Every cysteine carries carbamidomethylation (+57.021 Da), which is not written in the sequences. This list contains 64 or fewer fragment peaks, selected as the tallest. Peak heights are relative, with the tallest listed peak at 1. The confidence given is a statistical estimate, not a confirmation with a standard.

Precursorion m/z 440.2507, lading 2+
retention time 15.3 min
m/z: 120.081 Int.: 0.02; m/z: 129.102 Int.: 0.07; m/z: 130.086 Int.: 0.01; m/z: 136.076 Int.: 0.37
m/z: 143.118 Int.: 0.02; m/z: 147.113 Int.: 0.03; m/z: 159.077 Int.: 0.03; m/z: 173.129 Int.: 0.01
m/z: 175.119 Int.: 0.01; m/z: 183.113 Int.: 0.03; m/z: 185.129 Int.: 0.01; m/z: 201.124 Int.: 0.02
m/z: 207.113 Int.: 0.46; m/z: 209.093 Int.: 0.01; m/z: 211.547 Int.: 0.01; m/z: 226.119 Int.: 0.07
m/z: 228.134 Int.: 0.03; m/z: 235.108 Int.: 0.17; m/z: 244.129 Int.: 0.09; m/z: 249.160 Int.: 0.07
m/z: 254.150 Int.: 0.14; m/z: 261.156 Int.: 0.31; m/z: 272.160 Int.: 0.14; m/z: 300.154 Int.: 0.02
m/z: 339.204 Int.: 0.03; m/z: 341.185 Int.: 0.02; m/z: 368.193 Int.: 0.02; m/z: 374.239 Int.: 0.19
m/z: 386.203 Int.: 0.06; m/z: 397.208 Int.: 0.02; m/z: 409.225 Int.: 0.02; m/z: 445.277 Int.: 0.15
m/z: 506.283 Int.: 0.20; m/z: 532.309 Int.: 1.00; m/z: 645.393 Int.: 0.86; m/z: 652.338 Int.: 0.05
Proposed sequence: AYISALNK
Reliability: 99%
Modified residues: none | Calculated mass: 878.4862 Da | Error: +0.8 ppm | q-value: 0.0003 | From protein: 2-isopropylmalate synthase (PPAR00522_LOCUS18002, A0A7S0VD69) | Observed mass: 878.487 Da | Order not fixed by the main ion series: A1-Y2
Fragment matches: {"129.102": "y1-H2O", "130.086": "y1-NH3", "136.076": "imm(Y)", "147.113": "y1", "159.077": "internal SA", "173.129": "internal IS-CO", "183.113": "internal IS-H2O", "185.129": "internal AL", "201.124": "internal IS", "207.113": "a2", "228.134": "internal LN", "235.108": "b2", "244.129": "y2-NH3", "254.150": "internal ISA-H2O", "261.156": "y2", "272.160": "internal ISA", "374.239": "y3", "386.203": "internal SALN", "445.277": "y4", "532.309": "y5", "645.393": "y6"}

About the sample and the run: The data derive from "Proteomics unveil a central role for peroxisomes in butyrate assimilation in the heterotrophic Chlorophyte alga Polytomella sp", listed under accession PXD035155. Species sampled: Polytomella sp. SAG 198.80. Sample conditions: strain: SAG 198.80; material: cells; medium: HBP medium with butyrate (1 gC/L); time: exponential growth phase. Peptides were generated by digestion with trypsin. The mass spectrometer used for acquisition was Q Exactive HF.